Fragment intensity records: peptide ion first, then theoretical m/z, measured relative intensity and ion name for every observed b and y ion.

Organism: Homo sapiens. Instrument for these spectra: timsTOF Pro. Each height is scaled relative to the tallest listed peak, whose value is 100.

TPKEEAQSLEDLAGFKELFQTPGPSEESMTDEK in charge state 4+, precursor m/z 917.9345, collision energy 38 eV
276.155 64 = y2
391.182 16 = y3
492.230 44 = y4
492.753 44 = b9++
576.740 78 = y10++
605.251 62 = y11++
653.777 100 = y12++
671.330 6 = b12++
704.301 70 = y13++
706.849 98 = b13++
768.330 39 = y14++
784.384 14 = b7
937.463 43 = b17++
984.500 31 = b9
994.005 66 = b18++
1055.420 29 = y9
1067.539 43 = b19++
1131.568 47 = b20++
1164.539 6 = y21++
1182.092 37 = b21++
1209.494 27 = y11
1230.618 44 = b22++
1306.547 41 = y12
1307.655 6 = b24++
1407.594 28 = y13

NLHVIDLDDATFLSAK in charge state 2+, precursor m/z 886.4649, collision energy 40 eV
305.182 34 = y3
365.193 58 = b3
418.266 44 = y4
464.262 100 = b4
577.346 34 = b5
805.457 36 = b7
1080.557 37 = y10
1308.668 26 = y12

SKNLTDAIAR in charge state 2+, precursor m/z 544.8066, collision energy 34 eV
216.134 20 = b2
330.177 19 = b3
430.277 40 = y4
545.304 17 = y5
646.352 100 = y6
659.336 9 = b6
759.436 23 = y7
873.479 26 = y8

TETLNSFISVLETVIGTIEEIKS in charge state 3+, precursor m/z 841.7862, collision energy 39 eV
332.145 61 = b3
347.229 51 = y3
445.229 29 = b4
476.271 57 = y4
495.279 96 = y9++
544.814 17 = y10++
559.272 45 = b5
605.314 50 = y5
646.304 26 = b6
718.398 37 = y6
793.373 42 = b7
819.446 32 = y7
876.467 100 = y8
906.457 43 = b8
989.551 47 = y9
993.489 40 = b9
1092.557 45 = b10
1189.667 32 = y11
1205.641 6 = b11

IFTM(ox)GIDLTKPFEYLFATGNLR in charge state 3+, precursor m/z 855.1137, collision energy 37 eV
261.160 47 = b2
362.207 40 = b3
446.256 87 = y8++
459.267 63 = y4
527.788 6 = y9++
560.315 55 = y5
566.264 63 = b5
631.352 50 = y6
679.348 85 = b6
714.370 53 = y12++
778.417 58 = y13++
778.421 100 = y7
794.375 16 = b7
828.941 17 = y14++
836.918 58 = b14++
891.505 73 = y8
907.459 37 = b8
942.996 67 = y16++
999.538 26 = y17++
1008.507 29 = b9
1028.049 54 = y18++
1054.568 40 = y9
1101.567 14 = y19++
1152.091 45 = y20++
1427.732 53 = y12

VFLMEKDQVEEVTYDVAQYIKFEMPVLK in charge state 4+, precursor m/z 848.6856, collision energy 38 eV
247.144 75 = b2
496.286 79 = y8++
552.828 100 = y9++
587.359 81 = y5
620.311 60 = b5
634.360 80 = y10++
674.826 75 = b11++
733.907 22 = y12++
863.470 61 = y7
913.930 82 = b15++
922.487 86 = y15++
973.011 59 = y16++
991.565 65 = y8
1022.545 84 = y17++
1087.066 61 = y18++
1090.560 61 = b9
1104.649 9 = y9
1151.587 76 = y19++
1219.603 63 = b10
1348.645 100 = b11
1386.712 59 = y23++

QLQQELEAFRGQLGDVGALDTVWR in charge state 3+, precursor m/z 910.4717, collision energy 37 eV
242.150 100 = b2
361.198 60 = y2
370.208 35 = b3
561.314 42 = y4
627.310 11 = b5
651.346 32 = y12++
676.341 35 = y5
740.394 44 = b6
771.407 43 = b13++
789.425 26 = y6
821.937 45 = y15++
857.431 47 = b15++
860.462 56 = y7
869.436 8 = b7
895.471 37 = y16++
906.966 33 = b16++
917.484 36 = y8
930.989 45 = y17++
970.995 35 = b18++
995.511 63 = y18++
1016.552 36 = y9
1027.537 58 = b19++
1052.053 33 = y19++
1085.050 43 = b20++
1087.542 24 = b9
1116.574 38 = y20++
1180.603 90 = y21++
1188.601 34 = y11
1244.633 18 = y22++
1301.685 17 = y12

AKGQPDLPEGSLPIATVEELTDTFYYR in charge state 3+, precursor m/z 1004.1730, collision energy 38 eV
338.182 78 = y2
501.246 53 = y3
645.838 99 = b13++
710.383 61 = b7
737.899 100 = b15++
749.362 48 = y5
837.957 54 = b17++
864.389 66 = y6
902.478 61 = b18++
965.436 66 = y7
1074.065 78 = b21++
1078.520 34 = y8
1182.102 69 = b23++
1193.616 32 = b12
1207.563 40 = y9
1336.606 52 = y10

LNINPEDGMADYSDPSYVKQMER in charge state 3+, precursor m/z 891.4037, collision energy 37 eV
228.134 96 = b2
341.218 80 = b3
455.261 83 = b4
563.261 77 = y4
569.290 100 = y9++
681.357 72 = b6
691.356 55 = y5
751.851 87 = y12++
790.424 46 = y6
910.403 64 = y15++
938.914 59 = y16++
1040.519 37 = y8
1060.949 72 = y18++
1109.475 81 = y19++
1137.572 34 = y9
1166.496 47 = y20++
1252.599 37 = y10